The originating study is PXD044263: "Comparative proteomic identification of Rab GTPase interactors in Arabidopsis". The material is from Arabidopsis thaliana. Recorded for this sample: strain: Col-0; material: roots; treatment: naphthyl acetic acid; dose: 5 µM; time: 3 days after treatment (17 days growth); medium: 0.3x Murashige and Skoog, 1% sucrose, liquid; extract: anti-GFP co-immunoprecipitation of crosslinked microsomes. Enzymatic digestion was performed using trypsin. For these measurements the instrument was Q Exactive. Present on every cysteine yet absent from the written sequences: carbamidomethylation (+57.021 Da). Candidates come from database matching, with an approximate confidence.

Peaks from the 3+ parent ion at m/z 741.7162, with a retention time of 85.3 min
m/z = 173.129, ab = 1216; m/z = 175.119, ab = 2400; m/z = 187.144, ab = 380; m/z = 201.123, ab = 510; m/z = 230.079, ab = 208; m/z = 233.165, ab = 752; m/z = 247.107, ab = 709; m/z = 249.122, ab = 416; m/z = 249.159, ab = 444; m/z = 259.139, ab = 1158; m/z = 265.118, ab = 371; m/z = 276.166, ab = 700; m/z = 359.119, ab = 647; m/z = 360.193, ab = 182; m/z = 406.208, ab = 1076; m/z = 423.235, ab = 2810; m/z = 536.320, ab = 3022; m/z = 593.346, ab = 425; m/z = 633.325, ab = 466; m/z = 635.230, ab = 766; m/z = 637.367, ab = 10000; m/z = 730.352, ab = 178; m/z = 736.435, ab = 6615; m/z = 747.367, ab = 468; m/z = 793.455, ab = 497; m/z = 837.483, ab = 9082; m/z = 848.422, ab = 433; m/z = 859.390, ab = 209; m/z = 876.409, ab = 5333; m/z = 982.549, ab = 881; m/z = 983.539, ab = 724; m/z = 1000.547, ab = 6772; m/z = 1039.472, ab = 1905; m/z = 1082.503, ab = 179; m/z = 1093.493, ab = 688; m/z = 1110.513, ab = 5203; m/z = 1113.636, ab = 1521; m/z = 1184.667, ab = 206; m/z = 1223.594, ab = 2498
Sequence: KLFEDNEYALYTVTLFTR
Confidence in the match: high, 99%
Modifications: none; Chemical formula: C104H155N23O31; Theoretical neutral mass: 2222.1259 Da; Error: +0.4 ppm; Explained intensity: 92%; Backbone bonds with an ion: 13 of 17; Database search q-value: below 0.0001
Identified fragments:
m/z = 173.129, ab = 1216, ion = internal TV-28; m/z = 175.119, ab = 2400, ion = y1; m/z = 187.144, ab = 380, ion = ?; m/z = 201.123, ab = 510, ion = internal TV; m/z = 230.079, ab = 208, ion = internal DN; m/z = 233.165, ab = 752, ion = ?; m/z = 247.107, ab = 709, ion = internal YT-18; m/z = 249.122, ab = 416, ion = internal FT; m/z = 249.159, ab = 444, ion = ?; m/z = 259.139, ab = 1158, ion = y2-17; m/z = 265.118, ab = 371, ion = internal YT; m/z = 276.166, ab = 700, ion = y2; m/z = 359.119, ab = 647, ion = internal EDN; m/z = 360.193, ab = 182, ion = ?; m/z = 406.208, ab = 1076, ion = y3-17; m/z = 423.235, ab = 2810, ion = y3; m/z = 536.320, ab = 3022, ion = y4; m/z = 593.346, ab = 425, ion = ?; m/z = 633.325, ab = 466, ion = b5; m/z = 635.230, ab = 766, ion = ?; m/z = 637.367, ab = 10000, ion = y5; m/z = 730.352, ab = 178, ion = ?; m/z = 736.435, ab = 6615, ion = y6; m/z = 747.367, ab = 468, ion = b6; m/z = 793.455, ab = 497, ion = ?; m/z = 837.483, ab = 9082, ion = y7; m/z = 848.422, ab = 433, ion = ?; m/z = 859.390, ab = 209, ion = b7-17; m/z = 876.409, ab = 5333, ion = b7; m/z = 982.549, ab = 881, ion = ?; m/z = 983.539, ab = 724, ion = ?; m/z = 1000.547, ab = 6772, ion = y8; m/z = 1039.472, ab = 1905, ion = b8; m/z = 1082.503, ab = 179, ion = ?; m/z = 1093.493, ab = 688, ion = b9-17; m/z = 1110.513, ab = 5203, ion = b9; m/z = 1113.636, ab = 1521, ion = y9; m/z = 1184.667, ab = 206, ion = y10; m/z = 1223.594, ab = 2498, ion = b10